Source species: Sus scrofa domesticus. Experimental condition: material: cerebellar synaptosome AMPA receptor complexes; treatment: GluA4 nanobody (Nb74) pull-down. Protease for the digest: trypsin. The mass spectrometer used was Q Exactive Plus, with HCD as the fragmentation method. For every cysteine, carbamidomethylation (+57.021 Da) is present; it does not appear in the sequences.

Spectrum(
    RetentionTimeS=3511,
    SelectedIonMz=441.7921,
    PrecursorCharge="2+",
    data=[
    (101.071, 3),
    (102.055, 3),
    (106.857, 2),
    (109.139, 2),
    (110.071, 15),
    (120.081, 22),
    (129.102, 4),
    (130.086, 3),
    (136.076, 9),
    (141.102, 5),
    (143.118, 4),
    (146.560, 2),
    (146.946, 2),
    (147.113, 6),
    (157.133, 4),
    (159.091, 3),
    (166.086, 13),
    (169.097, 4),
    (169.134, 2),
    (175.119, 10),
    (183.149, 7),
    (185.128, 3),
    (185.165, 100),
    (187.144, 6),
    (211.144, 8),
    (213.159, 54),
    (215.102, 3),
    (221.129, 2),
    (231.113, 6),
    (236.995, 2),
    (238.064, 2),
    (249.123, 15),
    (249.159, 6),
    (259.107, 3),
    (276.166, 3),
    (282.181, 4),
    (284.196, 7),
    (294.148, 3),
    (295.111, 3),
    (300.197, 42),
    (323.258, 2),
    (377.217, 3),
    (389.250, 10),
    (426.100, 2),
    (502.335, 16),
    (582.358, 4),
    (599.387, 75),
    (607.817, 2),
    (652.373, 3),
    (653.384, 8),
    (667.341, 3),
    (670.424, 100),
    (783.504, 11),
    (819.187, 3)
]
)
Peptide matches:
  VIAPLLTR	very strong, 99%
Monoisotopic mass: 881.5698 Da; Error: -0.2 ppm; Matched intensity: 73%; Cleavages seen: 7 of 7; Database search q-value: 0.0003; Protein: Inward rectifier potassium channel 13 (KCNJ13, I3LPQ3); Precursor neutral mass: 881.570 Da
Interpreted peaks:
141.10,AP-CO internal
157.13,IA-CO internal
169.10,AP internal
175.12,y1
183.15,PL-CO internal
185.13,IA internal
185.17,a2
211.14,PL internal
213.16,b2
276.17,y2
282.18,IAP internal
284.20,b3
300.20,y5++
389.25,y3
502.34,y4
582.36,y5-NH3
599.39,y5
670.42,y6
783.50,y7